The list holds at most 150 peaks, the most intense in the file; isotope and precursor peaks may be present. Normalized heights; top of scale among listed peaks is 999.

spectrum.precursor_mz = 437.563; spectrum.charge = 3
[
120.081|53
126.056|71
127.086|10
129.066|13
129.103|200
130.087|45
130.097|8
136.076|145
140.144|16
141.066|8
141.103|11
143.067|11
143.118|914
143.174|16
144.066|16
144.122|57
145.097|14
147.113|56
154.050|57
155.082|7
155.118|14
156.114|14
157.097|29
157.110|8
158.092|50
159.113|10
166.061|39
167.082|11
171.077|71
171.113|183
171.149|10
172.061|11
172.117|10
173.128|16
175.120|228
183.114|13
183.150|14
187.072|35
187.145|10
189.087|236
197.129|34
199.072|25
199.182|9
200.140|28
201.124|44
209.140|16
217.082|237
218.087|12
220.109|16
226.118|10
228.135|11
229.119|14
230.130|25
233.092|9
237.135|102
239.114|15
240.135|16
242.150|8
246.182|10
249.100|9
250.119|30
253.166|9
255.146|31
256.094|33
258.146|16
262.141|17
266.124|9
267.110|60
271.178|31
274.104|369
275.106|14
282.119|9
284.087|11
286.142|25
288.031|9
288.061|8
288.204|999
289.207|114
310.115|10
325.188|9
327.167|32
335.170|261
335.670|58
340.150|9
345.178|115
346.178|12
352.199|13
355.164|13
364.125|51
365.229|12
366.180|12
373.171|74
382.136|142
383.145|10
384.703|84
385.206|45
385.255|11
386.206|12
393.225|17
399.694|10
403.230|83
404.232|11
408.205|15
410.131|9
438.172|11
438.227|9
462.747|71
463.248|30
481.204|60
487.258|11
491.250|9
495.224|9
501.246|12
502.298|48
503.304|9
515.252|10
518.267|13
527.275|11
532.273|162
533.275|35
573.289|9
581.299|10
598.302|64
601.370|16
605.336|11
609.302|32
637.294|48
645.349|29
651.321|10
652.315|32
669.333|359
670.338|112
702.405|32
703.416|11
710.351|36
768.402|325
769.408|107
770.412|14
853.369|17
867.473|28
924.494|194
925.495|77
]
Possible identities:
- AVSEGVVHEDLR	0.99
Chemical formula: C55H91N17O20
Theoretical neutral mass: 1309.6626 Da
Explained intensity: 79%
Bonds covered: 10 of 11
Species: Homo sapiens
Specificity: one end was not made by the enzyme
Residues the ladder does not order: A1-V2
Peak identities: int. GV-28 (129.103), a2 (143.118), a2 13C (144.122), int. GV (157.097), y1-18 (157.110), y1-17 (158.092), b2 (171.113), b2 13C (172.117), y1 (175.120), int. EG (187.072), int. SE-28 (189.087), int. SE-18 (199.072), int. DL-28 (201.124), int. VH-28 (209.140), int. SE (217.082), int. SE 13C (218.087), int. DL (229.119), int. VH (237.135), int. HE-28 (239.114), b3-18 (240.135), int. HE-18 (249.100), int. SEG-18 (256.094), b3 (258.146), int. HE (267.110), y2-17 (271.178), int. SEG (274.104), int. SEG 13C (275.106), int. EGV (286.142), y2 (288.204), y2 13C (289.207), y5(2+) (335.170), y5(2+) 13C (335.670), int. HED-18 (364.125), int. VHE (366.180), int. VSEG (373.171), int. HED (382.136), y6(2+) (384.703), int. EGVV (385.206), int. EGVV 13C (386.206), int. GVVH (393.225), y3 (403.230), y3 13C (404.232), y8(2+) (462.747), y8(2+) 13C (463.248), int. VHED (481.204), int. HEDL (495.224), y4-17 (515.252), y9-18(2+) (518.267), y9(2+) (527.275), y4 (532.273), y4 13C (533.275), y5-18 (651.321), y5-17 (652.315), y5 (669.333), y5 13C (670.338), y6 (768.402), y6 13C (769.408), y6 13C2 (770.412), y7 (867.473), y8 (924.494), y8 13C (925.495)

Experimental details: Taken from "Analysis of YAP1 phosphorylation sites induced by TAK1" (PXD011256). The sample was taken from Homo sapiens. The sample: strain: HEK293T; material: cells; genotype: Flag-YAP with HA-TAK1 overexpression; extract: anti-Flag immunoprecipitate (YAP). Proteins were cut into peptides with trypsin. Instrument: LTQ Orbitrap Elite; fragmentation: HCD.